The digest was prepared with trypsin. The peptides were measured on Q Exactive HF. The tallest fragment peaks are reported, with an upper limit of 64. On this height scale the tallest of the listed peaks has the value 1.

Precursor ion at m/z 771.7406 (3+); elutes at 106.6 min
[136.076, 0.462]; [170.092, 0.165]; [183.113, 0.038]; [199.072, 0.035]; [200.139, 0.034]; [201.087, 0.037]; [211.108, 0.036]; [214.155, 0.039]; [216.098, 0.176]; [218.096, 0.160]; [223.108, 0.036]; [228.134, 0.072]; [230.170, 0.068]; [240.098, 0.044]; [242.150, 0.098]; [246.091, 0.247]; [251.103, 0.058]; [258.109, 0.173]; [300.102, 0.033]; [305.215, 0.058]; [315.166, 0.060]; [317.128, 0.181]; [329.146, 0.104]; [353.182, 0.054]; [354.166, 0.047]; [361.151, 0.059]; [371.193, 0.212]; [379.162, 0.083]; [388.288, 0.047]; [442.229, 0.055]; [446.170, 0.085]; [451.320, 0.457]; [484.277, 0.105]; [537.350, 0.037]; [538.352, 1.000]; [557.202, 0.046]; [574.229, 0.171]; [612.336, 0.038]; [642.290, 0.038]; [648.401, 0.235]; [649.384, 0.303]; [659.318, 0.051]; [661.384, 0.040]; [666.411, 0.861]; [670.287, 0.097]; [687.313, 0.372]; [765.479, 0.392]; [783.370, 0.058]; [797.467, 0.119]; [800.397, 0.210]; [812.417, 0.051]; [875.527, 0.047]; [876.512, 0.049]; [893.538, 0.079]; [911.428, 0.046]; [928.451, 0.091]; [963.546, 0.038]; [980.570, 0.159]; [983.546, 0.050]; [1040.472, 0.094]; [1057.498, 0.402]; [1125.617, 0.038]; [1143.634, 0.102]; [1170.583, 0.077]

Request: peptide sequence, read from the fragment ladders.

The uncharged mass of the precursor at m/z 771.7406 (3+) is 2312.200 Da.

y series, reading in from the C-terminus, initial value water plus a proton (19.018):
y1 451.320: +432.302 = K(+304.21)
y2 538.352: +87.032 = S
y3 666.411: +128.059 = Q
y4 765.479: +99.068 = V
y5 893.538: +128.059 = Q
y6 980.570: +87.032 = S
y7 1143.634: +163.064 = Y
Step from the last y ion to MH+: 1169.57 = an unresolved gap

b ions read from the N-terminal end; the starting point is a proton (1.007):
b2 246.091: +245.084 = a gap that fits M + N (order open)
b3 317.128: +71.037 = A
b4 446.170: +129.042 = E
b5 574.229: +128.059 = Q
b6 687.313: +113.084 = L/I
b7 800.397: +113.084 = L/I
b8 928.451: +128.054 = Q
b9 1057.498: +129.047 = E
b10 1170.583: +113.085 = L/I

Reading, N- to C-terminus: {245.084}AEQLLQELYSQVQSK[TMTpro] (unresolved stretches are given as masses). Each L may be isoleucine.

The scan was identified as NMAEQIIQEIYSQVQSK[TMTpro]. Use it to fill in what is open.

Gap 245.084 -> NM (245.083)
Whole peptide: calculated 2312.201 Da, measured 2312.200.

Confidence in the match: high, 99%
Fragment annotation:
| m/z | ion |
|---|---|
| 136.076 | Imm-Y |
| 200.139 | internal QV-CO |
| 201.087 | internal AE |
| 214.155 | internal QI-CO |
| 216.098 | internal SQ |
| 218.096 | a2 |
| 223.108 | internal YS-CO |
| 228.134 | internal QV |
| 240.098 | internal EQ-H2O |
| 242.150 | internal QI |
| 246.091 | b2 |
| 251.103 | internal YS |
| 258.109 | internal EQ |
| 300.102 | b3-NH3 |
| 305.215 | tag ion |
| 315.166 | internal SQV |
| 317.128 | b3 |
| 329.146 | internal AEQ |
| 353.182 | internal EQI-H2O |
| 361.151 | internal YSQ-H2O |
| 371.193 | internal EQI |
| 379.162 | internal YSQ |
| 442.229 | internal AEQI |
| 446.170 | b4 |
| 451.320 | y1 |
| 484.277 | internal EQII |
| 538.352 | y2 |
| 557.202 | b5-NH3 |
| 574.229 | b5 |
| 648.401 | y3-H2O |
| 649.384 | y3-NH3 |
| 659.318 | a6 |
| 666.411 | y3 |
| 670.287 | b6-NH3 |
| 687.313 | b6 |
| 765.479 | y4 |
| 783.370 | b7-NH3 |
| 800.397 | b7 |
| 875.527 | y5-H2O |
| 876.512 | y5-NH3 |
| 893.538 | y5 |
| 911.428 | b8-NH3 |
| 928.451 | b8 |
| 963.546 | y6-NH3 |
| 980.570 | y6 |
| 1040.472 | b9-NH3 |
| 1057.498 | b9 |
| 1125.617 | y7-H2O |
| 1143.634 | y7 |
| 1170.583 | b10 |